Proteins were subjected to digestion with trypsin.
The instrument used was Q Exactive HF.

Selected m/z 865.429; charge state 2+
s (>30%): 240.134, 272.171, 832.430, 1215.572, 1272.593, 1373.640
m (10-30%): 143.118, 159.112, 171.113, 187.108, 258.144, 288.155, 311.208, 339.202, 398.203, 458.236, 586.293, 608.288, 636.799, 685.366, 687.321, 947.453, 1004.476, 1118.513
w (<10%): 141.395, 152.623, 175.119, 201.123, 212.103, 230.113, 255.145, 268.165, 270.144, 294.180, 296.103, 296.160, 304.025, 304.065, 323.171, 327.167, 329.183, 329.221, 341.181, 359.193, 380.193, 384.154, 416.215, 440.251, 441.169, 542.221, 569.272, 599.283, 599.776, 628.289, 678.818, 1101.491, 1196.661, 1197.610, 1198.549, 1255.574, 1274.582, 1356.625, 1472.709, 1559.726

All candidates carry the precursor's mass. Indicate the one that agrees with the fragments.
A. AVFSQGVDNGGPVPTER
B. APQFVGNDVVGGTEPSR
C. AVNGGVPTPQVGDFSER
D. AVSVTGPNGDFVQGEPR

AVSVTGPNGDFVQGEPR, choice D.

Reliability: firm
Explained peaks:
y1	175.119
y2	272.171
y4	458.236
y5	586.293
y6	685.366
y7	832.430
y8	947.453
y9	1004.476
y10	1118.513
y11	1215.572
y11²⁺	608.288
y12	1272.593
y12²⁺	636.799
y13	1373.640
y13²⁺	687.321
y14	1472.709
b2	171.113
b3	258.144
y2-NH3	255.145
y5-NH3	569.272
y10-NH3	1101.491
y11-NH3	1198.549
y11-H2O²⁺	599.283
y11-NH3²⁺	599.776
y12-NH3²⁺	628.289
y13-NH3	1356.625
y13-NH3²⁺	678.818
b3-H2O	240.134
b4-H2O	339.202
b5-H2O	440.251
a2	143.118
int(VS-CO)	159.112
int(VS)	187.108
int(VT)	201.123
int(PN)	212.103
int(SVT-H2O)	270.144
int(SVT)	288.155
int(PNGD)	384.154